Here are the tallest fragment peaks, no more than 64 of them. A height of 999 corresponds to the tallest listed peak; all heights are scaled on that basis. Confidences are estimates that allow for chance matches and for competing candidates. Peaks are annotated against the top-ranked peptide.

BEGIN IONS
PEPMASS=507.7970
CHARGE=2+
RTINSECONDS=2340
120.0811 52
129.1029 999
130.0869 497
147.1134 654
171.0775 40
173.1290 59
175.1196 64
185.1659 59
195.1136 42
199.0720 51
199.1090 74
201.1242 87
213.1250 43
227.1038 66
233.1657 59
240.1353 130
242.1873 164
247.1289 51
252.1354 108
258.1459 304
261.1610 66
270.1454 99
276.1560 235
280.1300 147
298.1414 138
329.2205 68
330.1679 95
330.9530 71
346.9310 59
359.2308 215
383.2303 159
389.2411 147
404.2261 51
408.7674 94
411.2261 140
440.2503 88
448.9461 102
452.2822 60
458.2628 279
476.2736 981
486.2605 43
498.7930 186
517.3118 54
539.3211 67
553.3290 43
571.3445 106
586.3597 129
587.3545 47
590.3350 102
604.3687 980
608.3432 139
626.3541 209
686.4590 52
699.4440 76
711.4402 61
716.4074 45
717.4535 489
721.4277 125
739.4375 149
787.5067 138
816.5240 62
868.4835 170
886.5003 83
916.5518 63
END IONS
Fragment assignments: y1 (147.1134) | y2 (276.1560) | y3 (389.2411) | y4 (476.2736) | y5 (604.3687) | y6 (717.4535) | y6++ (359.2308) | y7 (816.5240) | y7++ (408.7674) | y8++ (452.2822) | b2 (199.0720) | b3 (298.1414) | b4 (411.2261) | b5 (539.3211) | b6 (626.3541) | b7 (739.4375) | b8 (868.4835) | y1-H2O (129.1029) | y1-NH3 (130.0869) | y2-H2O (258.1459) | y4-H2O (458.2628) | y5-H2O (586.3597) | y6-H2O (699.4440) | b3-H2O (280.1300) | b5-H2O++ (261.1610) | b6-H2O (608.3432) | b7-H2O (721.4277) | a2 (171.0775) | a3 (270.1454) | a4 (383.2303) | a7 (711.4402) | prec-H2O++ (498.7930) | internal SL-CO (173.1290) | internal SL (201.1242) | internal LK (242.1873) | internal LKS (329.2205) | internal SLE (330.1679)
Proposed peptides:
- [Gln->pyro-Glu]-QSVLKSLEK (confidence 0.99)
Modified residues: cyclisation to pyroglutamate on the N-terminus; Theoretical neutral mass: 1013.5757 Da; Precursor error: +3.7 ppm; Backbone bonds with an ion: 8 of 8; Taxon: Homo sapiens; Order not shown by the fragments: none

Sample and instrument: Sample organism: Homo sapiens. The proteins had been digested by trypsin. MS/MS fragmentation: HCD.